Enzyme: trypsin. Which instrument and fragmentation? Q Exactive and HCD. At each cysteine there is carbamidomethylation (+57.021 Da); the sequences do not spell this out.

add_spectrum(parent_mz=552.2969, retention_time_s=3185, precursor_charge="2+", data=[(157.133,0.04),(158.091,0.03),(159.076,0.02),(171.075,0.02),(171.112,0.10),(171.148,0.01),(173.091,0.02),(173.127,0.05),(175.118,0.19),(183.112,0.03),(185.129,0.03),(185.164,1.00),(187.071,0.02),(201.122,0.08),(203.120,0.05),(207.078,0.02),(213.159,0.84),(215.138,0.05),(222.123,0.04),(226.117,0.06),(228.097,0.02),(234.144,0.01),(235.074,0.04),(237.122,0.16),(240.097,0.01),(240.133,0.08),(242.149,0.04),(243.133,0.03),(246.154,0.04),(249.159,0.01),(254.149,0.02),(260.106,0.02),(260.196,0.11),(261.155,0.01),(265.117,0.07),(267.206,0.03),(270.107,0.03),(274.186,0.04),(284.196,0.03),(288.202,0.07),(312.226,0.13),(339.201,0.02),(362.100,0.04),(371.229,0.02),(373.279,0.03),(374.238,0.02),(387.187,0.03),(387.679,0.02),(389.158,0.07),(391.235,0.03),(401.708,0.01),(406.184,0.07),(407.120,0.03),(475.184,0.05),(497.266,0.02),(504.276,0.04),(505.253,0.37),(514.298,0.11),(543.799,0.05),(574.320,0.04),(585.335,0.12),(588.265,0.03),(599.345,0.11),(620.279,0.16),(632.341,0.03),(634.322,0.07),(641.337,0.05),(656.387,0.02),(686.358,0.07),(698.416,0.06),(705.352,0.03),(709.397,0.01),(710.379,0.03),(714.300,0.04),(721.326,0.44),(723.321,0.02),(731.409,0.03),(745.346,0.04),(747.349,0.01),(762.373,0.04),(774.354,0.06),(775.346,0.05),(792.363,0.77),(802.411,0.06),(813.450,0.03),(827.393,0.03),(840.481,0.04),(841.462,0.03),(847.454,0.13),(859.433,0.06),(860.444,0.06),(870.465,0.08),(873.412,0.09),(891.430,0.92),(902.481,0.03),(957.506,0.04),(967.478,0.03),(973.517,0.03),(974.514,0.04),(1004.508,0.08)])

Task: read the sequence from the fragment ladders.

The precursor appears at m/z 552.2969 with charge 2+; its neutral mass is 1102.579 Da.

y series, C-terminal residue first, counted from water plus a proton (19.018):
y1 175.118: +156.100 = R
y2 246.154: +71.036 = A
y3 406.184: +160.030 = C(+57.02)
y4 505.253: +99.069 = V
y5 620.279: +115.026 = D
y6 721.326: +101.047 = T
y7 792.363: +71.037 = A
y8 891.430: +99.067 = V
y9 1004.508: +113.078 = L/I
Gap between the last y ion and the whole peptide (MH+): 99.08 = V

b ladder (N-terminus first), start = proton (1.007):
b2 213.159: +212.152 = possibly L/I + V
b3 312.226: +99.067 = V

Match = VLVATDVCAR, mass (calc.) = 1102.580 Da. The masses do not tell L from I, so that choice is not read from the ladders.

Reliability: 0.99
Peak identities: y1-NH3 (158.091) | internal-VA (171.112) | internal-AT (173.091) | y1 (175.118) | a2 (185.164) | b2 (213.159) | y2 (246.154) | internal-VC (260.106) | internal-LVA (284.196) | b3 (312.226) | internal-VATD (387.187) | y7-H2O^2 (387.679) | y3-NH3 (389.158) | y3 (406.184) | y4 (505.253) | y5 (620.279) | y6 (721.326) | y7-H2O (774.354) | y7 (792.363) | y8-H2O (873.412) | y8 (891.430) | y9 (1004.508)